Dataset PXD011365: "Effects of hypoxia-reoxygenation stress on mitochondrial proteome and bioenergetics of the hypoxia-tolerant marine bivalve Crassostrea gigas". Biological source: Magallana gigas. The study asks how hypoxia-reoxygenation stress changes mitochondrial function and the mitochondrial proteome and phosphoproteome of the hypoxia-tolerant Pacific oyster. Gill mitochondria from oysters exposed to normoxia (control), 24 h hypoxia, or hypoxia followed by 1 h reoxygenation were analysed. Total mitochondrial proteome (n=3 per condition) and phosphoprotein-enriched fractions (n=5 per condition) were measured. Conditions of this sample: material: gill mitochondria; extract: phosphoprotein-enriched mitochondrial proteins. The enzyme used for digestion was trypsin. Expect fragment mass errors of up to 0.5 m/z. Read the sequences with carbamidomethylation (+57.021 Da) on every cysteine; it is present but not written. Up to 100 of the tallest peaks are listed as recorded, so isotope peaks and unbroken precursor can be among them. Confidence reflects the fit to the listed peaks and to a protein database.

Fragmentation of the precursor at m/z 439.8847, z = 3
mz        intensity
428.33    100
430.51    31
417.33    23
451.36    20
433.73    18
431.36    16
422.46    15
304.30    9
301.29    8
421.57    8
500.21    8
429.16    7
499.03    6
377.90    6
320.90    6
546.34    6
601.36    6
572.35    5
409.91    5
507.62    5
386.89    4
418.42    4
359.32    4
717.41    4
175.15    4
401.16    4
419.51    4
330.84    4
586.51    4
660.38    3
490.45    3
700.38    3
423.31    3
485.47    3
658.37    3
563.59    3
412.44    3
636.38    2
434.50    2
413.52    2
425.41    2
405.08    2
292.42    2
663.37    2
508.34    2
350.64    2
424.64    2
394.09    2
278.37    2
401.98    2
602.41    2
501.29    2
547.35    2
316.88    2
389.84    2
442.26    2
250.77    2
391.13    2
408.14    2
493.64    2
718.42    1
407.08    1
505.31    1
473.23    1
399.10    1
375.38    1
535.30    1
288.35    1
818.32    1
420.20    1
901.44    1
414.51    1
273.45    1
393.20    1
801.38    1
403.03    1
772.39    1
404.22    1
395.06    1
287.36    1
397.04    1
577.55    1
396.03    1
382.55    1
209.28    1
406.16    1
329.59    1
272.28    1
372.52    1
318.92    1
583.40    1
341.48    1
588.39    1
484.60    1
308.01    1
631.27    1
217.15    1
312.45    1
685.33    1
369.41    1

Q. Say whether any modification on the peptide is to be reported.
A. No, there is none to report.

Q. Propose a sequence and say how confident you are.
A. KGDQATGNELER
Confidence in the match: 99%

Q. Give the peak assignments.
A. y1+ = 175.15, b3+ or b6++ = 301.29, y2+ = 304.30, y6++ = 359.32, b8++ = 386.89, y7++ = 409.91, y3+ = 417.33, y3+ isotope = 418.42, b9++ = 451.36, y4+ = 546.34, y4+ isotope = 547.35, b11++ = 572.35, b6+ = 601.36, b6+ isotope = 602.41, b7+ = 658.37, y5+ = 660.38, y6-NH3+ = 700.38, y6+ = 717.41, y6+ isotope = 718.42